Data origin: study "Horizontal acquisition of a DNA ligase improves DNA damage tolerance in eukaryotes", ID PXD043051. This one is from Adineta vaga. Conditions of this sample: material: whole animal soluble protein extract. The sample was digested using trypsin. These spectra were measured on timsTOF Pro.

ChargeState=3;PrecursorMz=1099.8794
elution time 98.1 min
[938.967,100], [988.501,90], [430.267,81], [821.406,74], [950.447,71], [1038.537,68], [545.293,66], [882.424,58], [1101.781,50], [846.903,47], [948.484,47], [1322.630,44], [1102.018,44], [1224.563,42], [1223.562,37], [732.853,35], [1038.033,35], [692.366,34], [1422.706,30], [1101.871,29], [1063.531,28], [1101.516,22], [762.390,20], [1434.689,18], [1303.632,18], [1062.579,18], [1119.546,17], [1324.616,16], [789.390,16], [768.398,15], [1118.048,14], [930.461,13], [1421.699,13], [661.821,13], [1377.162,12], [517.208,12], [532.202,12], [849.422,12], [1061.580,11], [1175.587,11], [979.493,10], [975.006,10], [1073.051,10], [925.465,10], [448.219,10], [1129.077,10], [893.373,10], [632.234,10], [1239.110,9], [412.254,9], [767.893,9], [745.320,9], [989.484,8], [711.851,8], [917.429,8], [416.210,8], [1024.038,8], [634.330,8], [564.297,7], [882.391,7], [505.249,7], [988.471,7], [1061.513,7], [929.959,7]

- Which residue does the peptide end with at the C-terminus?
  Lysine, K.

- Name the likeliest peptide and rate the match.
  HSPQLAQSVIDC(cam)GALDALVVC(cam)LEEFDPSVK
Confidence: confident
Next best: none in contention

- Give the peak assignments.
  b18^2 = 938.967 | b19^2 = 988.501 | y4 = 430.267 | y7 = 821.406 | y8 = 950.447 | b20^2 isotope = 1038.537 | y5 = 545.293 | b17^2 = 882.424 | b16^2 = 846.903 | b9 = 948.484 | y11 = 1322.630 | y10 isotope = 1224.563 | y10 = 1223.562 | b14^2 = 732.853 | b20^2 = 1038.033 | y6 = 692.366 | y9 = 1063.531 | b7 = 762.390 | b26^2 = 1434.689 | b24^2 = 1303.632 | b15^2 = 789.390 | y13^2 isotope = 768.398 | b21^2 = 1118.048 | b18-18^2 isotope = 930.461 | y12 = 1421.699 | y11^2 = 661.821 | b25^2 = 1377.162 | b8 = 849.422 | b10 = 1061.580 | b19-18^2 = 979.493 | b23^2 = 1239.110 | y4-18 = 412.254 | y13^2 = 767.893 | b8-18^2 = 416.210 | b6 = 634.330 | y19^2 = 1061.513 | b18-18^2 = 929.959

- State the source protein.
  Sperm-associated antigen 6 (EDS130_LOCUS35030, A0A815JVJ3, Adineta ricciae), residues 113 to 142.

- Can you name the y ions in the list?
  y4, y5, y6, y7, y8, y9, y10, y11, y12, y13 and y19.

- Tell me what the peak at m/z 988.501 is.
  m/z 988.501 is identified as b19^2, representing the first 19 residues (HSPQLAQSVIDCGALDALV), charge 2+.